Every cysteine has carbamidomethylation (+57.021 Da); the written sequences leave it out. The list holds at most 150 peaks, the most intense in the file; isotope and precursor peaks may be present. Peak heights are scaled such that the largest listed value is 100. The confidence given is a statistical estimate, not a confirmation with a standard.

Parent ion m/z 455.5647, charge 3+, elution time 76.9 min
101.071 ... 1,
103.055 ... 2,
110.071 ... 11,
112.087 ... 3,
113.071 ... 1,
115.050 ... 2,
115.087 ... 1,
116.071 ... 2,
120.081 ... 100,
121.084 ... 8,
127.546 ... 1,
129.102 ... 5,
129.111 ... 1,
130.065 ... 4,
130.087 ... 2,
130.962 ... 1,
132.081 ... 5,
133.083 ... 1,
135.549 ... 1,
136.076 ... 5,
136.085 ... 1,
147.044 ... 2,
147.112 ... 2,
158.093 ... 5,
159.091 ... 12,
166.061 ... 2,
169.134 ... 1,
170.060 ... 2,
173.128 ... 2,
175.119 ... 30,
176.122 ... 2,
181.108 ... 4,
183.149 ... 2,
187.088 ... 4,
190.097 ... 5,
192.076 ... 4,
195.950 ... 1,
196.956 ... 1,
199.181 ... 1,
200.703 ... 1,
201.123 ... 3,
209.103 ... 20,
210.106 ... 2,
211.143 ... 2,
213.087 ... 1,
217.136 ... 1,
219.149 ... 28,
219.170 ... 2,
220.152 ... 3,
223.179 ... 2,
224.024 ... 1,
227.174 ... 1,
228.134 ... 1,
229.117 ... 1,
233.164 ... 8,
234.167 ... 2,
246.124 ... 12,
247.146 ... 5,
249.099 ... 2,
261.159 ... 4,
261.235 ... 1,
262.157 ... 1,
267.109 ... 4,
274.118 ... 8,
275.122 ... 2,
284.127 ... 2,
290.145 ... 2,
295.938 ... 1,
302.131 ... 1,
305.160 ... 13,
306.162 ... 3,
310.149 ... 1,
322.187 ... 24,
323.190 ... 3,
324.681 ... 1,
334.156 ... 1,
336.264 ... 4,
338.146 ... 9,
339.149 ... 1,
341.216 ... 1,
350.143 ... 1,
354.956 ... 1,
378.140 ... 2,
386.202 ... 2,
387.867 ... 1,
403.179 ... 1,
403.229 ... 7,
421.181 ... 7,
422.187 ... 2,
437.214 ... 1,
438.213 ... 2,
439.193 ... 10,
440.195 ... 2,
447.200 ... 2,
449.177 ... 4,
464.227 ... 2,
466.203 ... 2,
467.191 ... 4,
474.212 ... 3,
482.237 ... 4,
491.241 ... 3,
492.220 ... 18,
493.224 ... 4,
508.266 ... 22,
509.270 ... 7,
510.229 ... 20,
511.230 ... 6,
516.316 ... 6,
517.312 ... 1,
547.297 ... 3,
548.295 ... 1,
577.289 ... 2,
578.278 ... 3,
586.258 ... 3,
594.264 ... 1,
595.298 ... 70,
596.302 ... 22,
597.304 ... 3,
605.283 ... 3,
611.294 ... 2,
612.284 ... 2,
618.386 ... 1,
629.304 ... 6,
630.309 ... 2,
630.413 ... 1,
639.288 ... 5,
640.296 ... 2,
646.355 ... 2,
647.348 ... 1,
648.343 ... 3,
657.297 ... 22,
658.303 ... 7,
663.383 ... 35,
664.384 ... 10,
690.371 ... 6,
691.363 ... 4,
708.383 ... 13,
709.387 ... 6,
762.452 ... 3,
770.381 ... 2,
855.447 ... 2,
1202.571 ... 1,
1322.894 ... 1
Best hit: AHETAFLSWFR
Assignment confidence: 99%
Modifications: none; Monoisotopic mass: 1363.6673 Da; Explained intensity: 70%; Bonds covered: 9 of 10; Protein's organism: Homo sapiens
Fragment matches: {"110.071": "imm(H)", "112.087": "imm(R-NH3)", "120.081": "imm(F)", "121.084": "imm(F) 13C", "158.093": "y1-NH3", "159.091": "imm(W)", "173.128": "int LS-CO", "175.119": "y1", "176.122": "y1 13C", "181.108": "a2", "201.123": "int LS", "209.103": "b2", "210.106": "b2 13C", "233.164": "int FL-CO", "234.167": "int FL-CO 13C", "246.124": "y3-NH3(2+)", "249.099": "int HE-H2O", "261.159": "int FL", "267.109": "int HE", "274.118": "int SW", "275.122": "int SW 13C", "305.160": "y2-NH3", "306.162": "int WF-CO", "310.149": "a3", "322.187": "y2", "323.190": "y2 13C", "334.156": "int WF", "338.146": "b3", "339.149": "b3 13C", "421.181": "b4-H2O", "422.187": "b4-H2O 13C", "439.193": "b4", "440.195": "b4 13C", "482.237": "a5", "491.241": "y3-NH3", "492.220": "b5-H2O", "493.224": "b5-H2O 13C", "508.266": "y3", "509.270": "y3 13C", "510.229": "b5", "511.230": "b5 13C", "577.289": "y4-H2O", "595.298": "y4", "596.302": "y4 13C", "597.304": "y4 13C2", "629.304": "a6", "630.309": "a6 13C", "639.288": "b6-H2O", "640.296": "b6-H2O 13C", "657.297": "b6", "658.303": "b6 13C", "690.371": "y5-H2O", "708.383": "y5", "709.387": "y5 13C", "770.381": "b7", "855.447": "y6"}
Another precursor seems to contribute: FVFLLDR (2+, m/z 455.26): b2 247.146, y2 290.145, y3 403.229, y4 516.316, y5 663.383, y6 762.452

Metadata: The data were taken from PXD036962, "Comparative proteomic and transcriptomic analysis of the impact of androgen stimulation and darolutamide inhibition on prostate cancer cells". The sample analysed here came from Homo sapiens. Recorded for this sample: strain: VCaP; material: prostate cancer cell line. Peptides were produced with trypsin as the protease. Fragmentation by HCD; spectra measured on Q Exactive Plus.